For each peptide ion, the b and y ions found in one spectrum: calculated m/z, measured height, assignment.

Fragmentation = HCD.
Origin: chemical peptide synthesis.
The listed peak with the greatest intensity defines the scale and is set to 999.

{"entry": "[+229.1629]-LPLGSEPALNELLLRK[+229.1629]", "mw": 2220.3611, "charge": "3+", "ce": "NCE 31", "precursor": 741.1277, "masses": [343.254, 376.276, 436.318, 553.391, 614.403, 697.445, 698.448, 762.969, 806.485, 826.487, 834.996, 891.538, 923.540, 940.064, 994.577, 1000.672, 1107.661, 1114.715, 1350.747, 1395.889], "heights": [509, 60, 60, 30, 10, 10, 170, 10, 30, 100, 80, 30, 20, 999, 20, 10, 10, 10, 20, 40], "label": ["b1", "y1", "y5^2", "b3", "y8^2", "b5", "y10^2", "y11^2", "y12^2", "b6", "y13^2", "y14^2", "b7", "y15^2", "b8", "y6", "b9", "y7", "b11", "y10"]}

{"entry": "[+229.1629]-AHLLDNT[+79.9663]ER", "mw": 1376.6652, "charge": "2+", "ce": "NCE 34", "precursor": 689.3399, "masses": [175.119, 301.207, 304.162, 390.234, 438.266, 447.256, 551.350, 599.219, 664.434, 779.461, 893.504], "heights": [769, 360, 729, 40, 390, 70, 340, 80, 200, 999, 220], "label": ["y1", "b1", "y2", "b5^2", "b2", "b6^2", "b3", "y4", "b4", "b5", "b6"]}

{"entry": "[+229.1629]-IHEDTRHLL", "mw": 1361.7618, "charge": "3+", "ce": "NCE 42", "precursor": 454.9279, "masses": [132.102, 240.660, 245.186, 305.182, 320.200, 343.254, 362.695, 382.245, 413.219, 480.313, 491.269, 510.765, 538.346, 559.799, 609.356, 639.394, 724.383, 754.421, 825.430, 883.463, 981.531], "heights": [100, 210, 60, 50, 20, 999, 180, 60, 70, 430, 390, 20, 30, 50, 100, 220, 340, 100, 50, 60, 30], "label": ["y1", "b2^2", "y2", "b3^2", "y5^2", "b1", "b4^2", "y3", "b5^2", "b2", "b6^2", "y8^2", "y4", "b7^2", "b3", "y5", "b4", "y6", "b5", "y7", "b6"]}